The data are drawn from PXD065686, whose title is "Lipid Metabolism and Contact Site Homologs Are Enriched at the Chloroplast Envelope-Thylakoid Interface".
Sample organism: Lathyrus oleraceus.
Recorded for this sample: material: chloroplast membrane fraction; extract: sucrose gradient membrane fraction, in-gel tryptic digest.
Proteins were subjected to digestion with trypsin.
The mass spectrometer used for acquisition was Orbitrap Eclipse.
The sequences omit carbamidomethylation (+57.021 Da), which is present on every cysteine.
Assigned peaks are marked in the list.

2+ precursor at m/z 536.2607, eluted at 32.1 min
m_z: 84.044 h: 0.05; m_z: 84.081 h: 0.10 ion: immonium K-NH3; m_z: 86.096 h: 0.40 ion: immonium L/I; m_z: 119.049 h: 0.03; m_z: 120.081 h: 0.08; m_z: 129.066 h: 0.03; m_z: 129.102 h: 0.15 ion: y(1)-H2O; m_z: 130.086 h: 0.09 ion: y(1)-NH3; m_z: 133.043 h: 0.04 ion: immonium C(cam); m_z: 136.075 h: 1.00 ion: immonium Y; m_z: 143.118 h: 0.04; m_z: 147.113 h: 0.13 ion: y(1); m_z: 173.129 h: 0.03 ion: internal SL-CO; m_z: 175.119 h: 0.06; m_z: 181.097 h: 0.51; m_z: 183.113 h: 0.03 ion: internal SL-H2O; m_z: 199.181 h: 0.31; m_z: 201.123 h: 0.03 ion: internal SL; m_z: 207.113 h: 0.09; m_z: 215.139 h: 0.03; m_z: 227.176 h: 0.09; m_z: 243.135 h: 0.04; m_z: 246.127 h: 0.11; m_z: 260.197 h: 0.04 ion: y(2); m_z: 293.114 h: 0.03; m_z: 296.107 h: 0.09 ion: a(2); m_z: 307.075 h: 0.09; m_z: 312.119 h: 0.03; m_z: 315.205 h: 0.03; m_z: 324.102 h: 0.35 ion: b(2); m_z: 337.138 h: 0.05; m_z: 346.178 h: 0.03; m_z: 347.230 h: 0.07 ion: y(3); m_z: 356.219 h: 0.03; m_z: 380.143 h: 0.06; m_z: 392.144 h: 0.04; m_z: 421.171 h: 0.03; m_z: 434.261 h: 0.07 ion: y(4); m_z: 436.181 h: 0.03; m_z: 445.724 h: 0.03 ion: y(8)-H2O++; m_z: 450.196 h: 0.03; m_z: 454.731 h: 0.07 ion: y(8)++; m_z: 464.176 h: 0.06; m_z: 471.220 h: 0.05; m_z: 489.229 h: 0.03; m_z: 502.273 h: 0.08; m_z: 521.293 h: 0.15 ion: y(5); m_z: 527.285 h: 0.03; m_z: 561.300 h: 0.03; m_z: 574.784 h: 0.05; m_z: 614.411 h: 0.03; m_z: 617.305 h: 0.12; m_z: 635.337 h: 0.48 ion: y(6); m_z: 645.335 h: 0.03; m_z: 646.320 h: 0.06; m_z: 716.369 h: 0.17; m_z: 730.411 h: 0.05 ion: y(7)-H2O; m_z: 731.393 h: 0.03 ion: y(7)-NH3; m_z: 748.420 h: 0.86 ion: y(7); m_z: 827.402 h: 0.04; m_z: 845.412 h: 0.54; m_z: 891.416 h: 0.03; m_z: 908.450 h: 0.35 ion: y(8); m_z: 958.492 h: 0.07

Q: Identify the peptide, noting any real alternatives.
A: YCINSSSLK
Estimated confidence: 99%
Not ruled out: none

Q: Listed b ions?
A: b2.